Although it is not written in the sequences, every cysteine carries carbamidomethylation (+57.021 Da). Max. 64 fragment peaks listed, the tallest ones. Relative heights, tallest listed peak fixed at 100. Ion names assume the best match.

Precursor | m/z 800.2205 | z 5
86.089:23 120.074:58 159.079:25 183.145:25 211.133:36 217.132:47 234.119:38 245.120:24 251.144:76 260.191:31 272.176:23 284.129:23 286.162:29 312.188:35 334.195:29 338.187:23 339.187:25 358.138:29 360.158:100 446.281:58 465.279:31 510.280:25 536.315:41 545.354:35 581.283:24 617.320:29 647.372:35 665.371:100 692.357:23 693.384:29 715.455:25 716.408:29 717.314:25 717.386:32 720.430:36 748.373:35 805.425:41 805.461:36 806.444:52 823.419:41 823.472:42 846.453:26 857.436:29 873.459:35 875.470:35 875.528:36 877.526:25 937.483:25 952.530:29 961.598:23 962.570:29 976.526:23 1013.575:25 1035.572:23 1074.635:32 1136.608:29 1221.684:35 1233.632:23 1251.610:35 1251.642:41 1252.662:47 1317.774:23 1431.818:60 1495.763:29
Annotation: 260.191 y2 | 446.281 y3 | 545.354 y4 | 715.455 y6 | 875.470 y7 | 976.526 y8 | 1251.610 y10 | 1495.763 y12 | 748.373 y12++ | 251.144 b2 | 465.279 b4 | 536.315 b5 | 665.371 b6 | 823.419 b8 | 952.530 b18++ | 1251.642 b23++ | 334.195 b3-H2O | 647.372 b6-H2O | 805.425 b8-H2O | 312.188 internal TPL | 338.187 internal LSH | 358.138 internal NEN | 360.158 internal PFD
Likeliest peptide: LHTLAEGTFTPLTALSHLQINENPFDCTCGIVWLK, 90%
Formula: C180H278N46O53S2
Calculated mass: 3995.9914 Da
Backbone bonds with an ion: 14 of 34
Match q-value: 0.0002
Neutral mass: 3996.066 Da

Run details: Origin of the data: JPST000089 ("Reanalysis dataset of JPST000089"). Organism(s): Homo sapiens. The sample: strain: TIG-120; material: dermal fibroblast cells. Proteins were subjected to digestion with trypsin. Instrument used: TripleTOF 5600.